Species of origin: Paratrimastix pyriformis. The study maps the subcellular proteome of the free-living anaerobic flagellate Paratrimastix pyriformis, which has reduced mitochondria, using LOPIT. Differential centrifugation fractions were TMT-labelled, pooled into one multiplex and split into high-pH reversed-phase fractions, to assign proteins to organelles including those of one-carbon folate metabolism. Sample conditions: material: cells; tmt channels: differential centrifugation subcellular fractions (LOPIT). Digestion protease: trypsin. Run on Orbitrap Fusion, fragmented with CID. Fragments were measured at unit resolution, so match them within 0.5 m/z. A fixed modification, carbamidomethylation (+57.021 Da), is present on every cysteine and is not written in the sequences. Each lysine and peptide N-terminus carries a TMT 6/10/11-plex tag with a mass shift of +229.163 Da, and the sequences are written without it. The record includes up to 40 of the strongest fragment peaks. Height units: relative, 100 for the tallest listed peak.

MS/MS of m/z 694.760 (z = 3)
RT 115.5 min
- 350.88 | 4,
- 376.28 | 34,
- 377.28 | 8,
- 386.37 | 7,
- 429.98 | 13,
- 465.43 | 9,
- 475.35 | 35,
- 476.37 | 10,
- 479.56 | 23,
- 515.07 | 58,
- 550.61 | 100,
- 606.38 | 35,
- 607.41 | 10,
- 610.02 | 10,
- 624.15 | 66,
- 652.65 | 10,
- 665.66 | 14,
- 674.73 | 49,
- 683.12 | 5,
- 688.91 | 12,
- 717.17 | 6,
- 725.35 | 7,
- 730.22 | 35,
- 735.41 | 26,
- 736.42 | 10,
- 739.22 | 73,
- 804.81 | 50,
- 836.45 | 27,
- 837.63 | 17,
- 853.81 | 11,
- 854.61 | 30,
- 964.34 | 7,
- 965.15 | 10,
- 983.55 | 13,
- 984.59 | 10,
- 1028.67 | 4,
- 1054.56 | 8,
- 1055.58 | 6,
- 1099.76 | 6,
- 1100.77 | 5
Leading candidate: KIASVAAFTEMVK, 99%
Elemental formula: C87[13C]12H167N18[15N]3O24S | Monoisotopic mass: 2081.2527 Da | Matched intensity: 84% | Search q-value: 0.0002 | From protein: Large subunit ribosomal protein L38e (PAPYR_7711, A0ABQ8UC90) | Protein positions: 4-16 | Organism: Paratrimastix pyriformis | Precursor neutral mass: 2081.258 Da | Order not shown by the fragments: K1-I2
Annotated peaks: b2^2+ 350.88 | y1 376.28 | y1 M+1 377.28 | b3^2+ 386.37 | b4^2+ 429.98 | y2 475.35 | y2 M+1 476.37 | b5^2+ 479.56 | b6^2+ 515.07 | b7^2+ 550.61 | y3 606.38 | y3 M+1 607.41 | b8^2+ 624.15 | b9-H2O^2+ 665.66 | b9^2+ 674.73 | y11-H2O^2+ 683.12 | p-H2O^3+ 688.91 | y4 735.41 | y4 M+1 736.42 | b10^2+ 739.22 | b11^2+ 804.81 | y5 836.45 | y5 M+1 837.63 | b12^2+ 853.81 | y6 983.55 | b6 1028.67 | y7 1054.56 | b7 1099.76 | b7 M+1 1100.77